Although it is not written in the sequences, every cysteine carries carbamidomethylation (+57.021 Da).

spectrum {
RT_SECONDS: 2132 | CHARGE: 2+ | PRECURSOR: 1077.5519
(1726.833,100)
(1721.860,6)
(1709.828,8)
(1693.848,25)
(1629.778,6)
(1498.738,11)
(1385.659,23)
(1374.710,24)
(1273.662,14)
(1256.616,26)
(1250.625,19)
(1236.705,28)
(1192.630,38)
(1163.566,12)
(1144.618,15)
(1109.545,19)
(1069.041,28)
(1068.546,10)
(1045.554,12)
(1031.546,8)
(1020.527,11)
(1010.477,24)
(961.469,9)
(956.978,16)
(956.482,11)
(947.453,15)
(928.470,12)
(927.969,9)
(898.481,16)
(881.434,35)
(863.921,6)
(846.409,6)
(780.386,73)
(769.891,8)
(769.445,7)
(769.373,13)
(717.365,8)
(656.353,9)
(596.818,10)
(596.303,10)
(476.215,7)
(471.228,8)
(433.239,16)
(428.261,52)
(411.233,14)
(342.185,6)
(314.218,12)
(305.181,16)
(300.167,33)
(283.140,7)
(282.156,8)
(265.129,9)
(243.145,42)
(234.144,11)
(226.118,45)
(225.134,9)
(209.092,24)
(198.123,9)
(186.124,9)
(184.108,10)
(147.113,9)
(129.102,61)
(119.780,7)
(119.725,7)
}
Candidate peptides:
#1 NKGKPMLEFVETPSYQASK, high
Mods: none
Theoretical neutral mass: 2153.0827 Da
Intensity explained: 77%
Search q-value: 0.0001
Protein: Nebulette (NEBL, O76041)
Organism: Homo sapiens
Measured neutral mass: 2153.089 Da
Fragment assignments: y1-18 = 129.102; y1 = 147.113; internal-KG = 186.124; b2-18 = 225.134; b2-17 = 226.118; y2 = 234.144; b2 = 243.145; b3-18 = 282.156; b3-17 = 283.140; b3 = 300.167; y3 = 305.181; internal-KGK = 314.218; internal-PML = 342.185; b4-17 = 411.233; b4 = 428.261; y4 = 433.239; internal-PMLE = 471.228; internal-PSYQ = 476.215; y5 = 596.303; b6 = 656.353; internal-PMLEFV = 717.365; b7 = 769.445; y7 = 780.386; y15^2+ = 863.921; y8 = 881.434; b8 = 898.481; y16^2+ = 927.969; y16^2+ 13C = 928.470; y17^2+ = 956.482; y17^2+ 13C = 956.978; y9 = 1010.477; y18^2+ = 1020.527; b9 = 1045.554; p-18^2+ = 1068.546; p-17^2+ = 1069.041; y10 = 1109.545; b10 = 1144.618; y11 = 1256.616; b11 = 1273.662; b12 = 1374.710; y12 = 1385.659; y13 = 1498.738; y14 = 1629.778; b15 = 1721.860; y15 = 1726.833

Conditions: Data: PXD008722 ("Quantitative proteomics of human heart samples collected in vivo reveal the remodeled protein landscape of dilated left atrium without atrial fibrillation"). In terms of species, the sample is from Homo sapiens. Deep label-free proteomics of cardiac biopsies taken during mitral valve surgery from patients with mitral valve regurgitation and dilated left atrium but no atrial fibrillation, comparing right atrium, left atrium and left ventricle. These runs cover only right atrial biopsies from three individuals, each pre-fractionated into 12 high-pH fractions. Sample conditions: material: right atrium biopsy; clinical group: mitral valve regurgitation; fraction: 10. Digestion: trypsin. Acquisition details: instrument Q Exactive, fragmentation HCD.